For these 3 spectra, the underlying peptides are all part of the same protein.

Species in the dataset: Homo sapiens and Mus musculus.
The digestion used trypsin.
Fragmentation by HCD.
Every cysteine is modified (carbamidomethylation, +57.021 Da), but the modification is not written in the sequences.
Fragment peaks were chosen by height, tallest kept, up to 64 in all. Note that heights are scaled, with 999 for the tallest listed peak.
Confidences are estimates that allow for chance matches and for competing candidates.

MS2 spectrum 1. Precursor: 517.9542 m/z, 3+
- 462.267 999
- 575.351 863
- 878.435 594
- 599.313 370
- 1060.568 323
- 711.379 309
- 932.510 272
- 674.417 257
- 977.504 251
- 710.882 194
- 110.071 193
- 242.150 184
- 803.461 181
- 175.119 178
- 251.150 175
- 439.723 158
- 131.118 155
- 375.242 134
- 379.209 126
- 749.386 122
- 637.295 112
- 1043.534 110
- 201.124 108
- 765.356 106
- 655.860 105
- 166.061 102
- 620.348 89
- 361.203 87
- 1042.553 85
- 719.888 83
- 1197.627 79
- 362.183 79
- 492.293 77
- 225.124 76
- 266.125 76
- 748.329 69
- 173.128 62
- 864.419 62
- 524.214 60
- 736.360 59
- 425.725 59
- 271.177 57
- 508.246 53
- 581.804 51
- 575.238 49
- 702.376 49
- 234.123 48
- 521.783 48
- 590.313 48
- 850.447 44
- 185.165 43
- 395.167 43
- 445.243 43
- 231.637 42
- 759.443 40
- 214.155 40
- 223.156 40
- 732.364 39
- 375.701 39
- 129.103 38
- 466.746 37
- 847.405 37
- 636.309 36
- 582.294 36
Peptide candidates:
1) IQIHQEEVLSSLR | 0.99
Peaks accounted for: 110.07 (immonium H), 173.13 (int LS-CO), 175.12 (y(1)), 201.12 (int LS), 214.16 (a(2)), 223.16 (int IH-CO), 225.12 (b(2)-NH3), 231.64 (y(4)++), 242.15 (b(2)), 251.15 (int IH), 266.13 (int HQ), 271.18 (y(2)-NH3), 375.24 (y(3)), 379.21 (int QIH), 395.17 (int HQE), 439.72 (b(7)++), 445.24 (y(4)-NH3), 462.27 (y(4)), 492.29 (b(4)), 521.78 (y(9)-H2O++), 575.35 (y(5)), 590.31 (y(10)-H2O++), 599.31 (y(10)++), 620.35 (b(5)), 655.86 (y(11)++), 674.42 (y(6)), 710.88 (y(12)-H2O++), 711.38 (y(12)-NH3++), 719.89 (y(12)++), 732.36 (b(6)-NH3), 749.39 (b(6)), 803.46 (y(7)), 850.45 (a(7)), 878.44 (b(7)), 932.51 (y(8)), 977.50 (b(8)), 1042.55 (y(9)-H2O), 1043.53 (y(9)-NH3), 1060.57 (y(9)), 1197.63 (y(10))

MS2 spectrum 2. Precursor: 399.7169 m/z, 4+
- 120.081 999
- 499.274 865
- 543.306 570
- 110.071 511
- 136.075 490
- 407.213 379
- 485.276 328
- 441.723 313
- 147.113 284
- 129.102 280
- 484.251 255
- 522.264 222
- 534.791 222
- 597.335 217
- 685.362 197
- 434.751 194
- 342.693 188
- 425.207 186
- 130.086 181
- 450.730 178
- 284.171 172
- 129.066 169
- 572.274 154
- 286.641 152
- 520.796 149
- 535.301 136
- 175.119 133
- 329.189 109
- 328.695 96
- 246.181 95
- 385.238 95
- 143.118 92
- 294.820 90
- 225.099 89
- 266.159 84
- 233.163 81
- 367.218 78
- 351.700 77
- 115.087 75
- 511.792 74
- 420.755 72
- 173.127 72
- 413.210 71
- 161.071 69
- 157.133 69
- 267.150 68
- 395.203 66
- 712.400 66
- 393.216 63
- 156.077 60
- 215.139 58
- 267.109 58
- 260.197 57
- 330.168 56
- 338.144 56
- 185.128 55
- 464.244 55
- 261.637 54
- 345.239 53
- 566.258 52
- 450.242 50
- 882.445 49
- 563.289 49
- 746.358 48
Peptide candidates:
1) RMHFLQSVLAEHK | 0.99
Peaks accounted for: 110.07 (immonium H), 120.08 (immonium F), 129.10 (y(1)-H2O), 130.09 (y(1)-NH3), 147.11 (y(1)), 157.13 (int LA-CO), 185.13 (int LA), 266.16 (y(2)-H2O), 267.11 (int EH), 284.17 (y(2)), 286.64 (b(4)++), 338.14 (int AEH), 395.20 (y(3)-H2O), 407.21 (b(6)++), 413.21 (y(3)), 425.21 (b(3)), 441.72 (b(7)-H2O++), 450.73 (b(7)++), 484.25 (y(4)), 572.27 (b(4)), 597.34 (y(5)), 685.36 (b(5)), 882.45 (b(7)-H2O)

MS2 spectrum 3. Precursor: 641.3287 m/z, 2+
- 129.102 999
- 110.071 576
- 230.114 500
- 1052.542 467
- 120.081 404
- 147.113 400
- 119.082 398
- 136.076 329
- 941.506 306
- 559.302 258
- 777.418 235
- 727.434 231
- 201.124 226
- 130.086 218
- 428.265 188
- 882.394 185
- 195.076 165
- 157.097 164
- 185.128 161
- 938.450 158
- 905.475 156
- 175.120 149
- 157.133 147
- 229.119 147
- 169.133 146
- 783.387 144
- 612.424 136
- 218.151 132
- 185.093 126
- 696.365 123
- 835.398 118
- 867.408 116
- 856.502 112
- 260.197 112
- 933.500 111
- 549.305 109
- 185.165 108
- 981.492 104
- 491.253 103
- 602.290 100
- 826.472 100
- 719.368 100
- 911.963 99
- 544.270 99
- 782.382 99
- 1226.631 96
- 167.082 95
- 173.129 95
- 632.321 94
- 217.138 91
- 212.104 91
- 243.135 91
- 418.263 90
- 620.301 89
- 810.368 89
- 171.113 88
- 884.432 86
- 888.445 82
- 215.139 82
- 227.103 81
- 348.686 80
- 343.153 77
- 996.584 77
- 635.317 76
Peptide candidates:
1) TQFQDIMTVAK | 0.99
Peaks accounted for: 120.08 (immonium F), 129.10 (y(1)-H2O), 130.09 (y(1)-NH3), 147.11 (y(1)), 201.12 (y(2)-NH3), 212.10 (b(2)-H2O), 218.15 (y(2)), 230.11 (b(2)), 418.26 (y(4)), 549.31 (y(5)), 632.32 (precursor-H2O++), 777.42 (y(7)), 888.45 (y(8)-NH3), 905.48 (y(8)), 1052.54 (y(9))

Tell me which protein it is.
Nesprin-1 (Syne1, Q6ZWR6, Mus musculus).